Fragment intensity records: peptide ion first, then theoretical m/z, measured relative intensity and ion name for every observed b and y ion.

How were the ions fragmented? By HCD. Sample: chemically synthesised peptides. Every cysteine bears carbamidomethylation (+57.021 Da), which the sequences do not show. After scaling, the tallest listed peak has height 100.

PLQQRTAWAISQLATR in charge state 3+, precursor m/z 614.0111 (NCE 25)
175.119  5.2 <y1+>
211.144  24.5 <b2+>
276.167  7.8 <y2+>
294.677  2.0 <y5++>
312.185  2.6 <b5++>
338.193  8.9 <y6++>
339.203  6.9 <b3+>
347.204  23.1 <y3+>
362.709  4.3 <b6++>
394.735  7.5 <y7++>
398.227  19.7 <b7++>
430.253  1.4 <y8++>
460.288  24.1 <y4+>
467.261  1.5 <b4+>
491.267  30.1 <b8++>
523.293  28.9 <y9++>
526.785  100.0 <b9++>
583.327  35.5 <b10++>
588.346  24.1 <y5+>
623.362  3.1 <b5+>
626.844  17.1 <b11++>
675.378  86.5 <y6+>
690.873  10.2 <b12++>
747.415  7.9 <b13++>
751.415  16.5 <y13++>
782.933  4.4 <b14++>
788.462  35.0 <y7+>
795.447  14.9 <b7+>
815.445  75.4 <y14++>
859.500  21.7 <y8+>
871.987  28.2 <y15++>
981.526  6.0 <b8+>
1045.579  10.3 <y9+>
1052.564  16.9 <b9+>
1165.648  5.1 <b10+>

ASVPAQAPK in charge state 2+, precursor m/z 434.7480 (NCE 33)
147.113  3.8 <y1+>
159.076  9.6 <b2+>
244.166  19.1 <y2+>
258.145  0.6 <b3+>
306.179  51.6 <y6++>
315.203  12.2 <y3+>
355.198  0.2 <b4+>
355.713  1.6 <y7++>
426.235  4.5 <b5+>
443.261  7.7 <y4+>
514.298  18.2 <y5+>
611.351  100.0 <y6+>
710.420  4.9 <y7+>
797.452  1.6 <y8+>

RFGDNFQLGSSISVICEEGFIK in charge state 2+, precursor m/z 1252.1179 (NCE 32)
147.113  33.1 <y1+>
260.197  42.8 <y2+>
407.265  37.7 <y3+>
464.287  93.9 <y4+>
476.225  100.0 <b4+>
593.329  30.4 <y5+>
722.372  23.7 <y6+>
737.337  28.5 <b6+>
865.395  58.5 <b7+>
882.403  53.5 <y7+>
978.479  57.0 <b8+>
995.487  23.5 <y8+>
1035.501  27.3 <b9+>
1094.555  25.9 <y9+>
1122.523  34.4 <b20++>
1122.533  34.4 <b10+>
1181.587  43.5 <y10+>
1209.565  35.8 <b11+>
1322.649  47.7 <b12+>
1409.681  33.7 <b13+>
1508.749  76.4 <b14+>
1621.833  64.9 <b15+>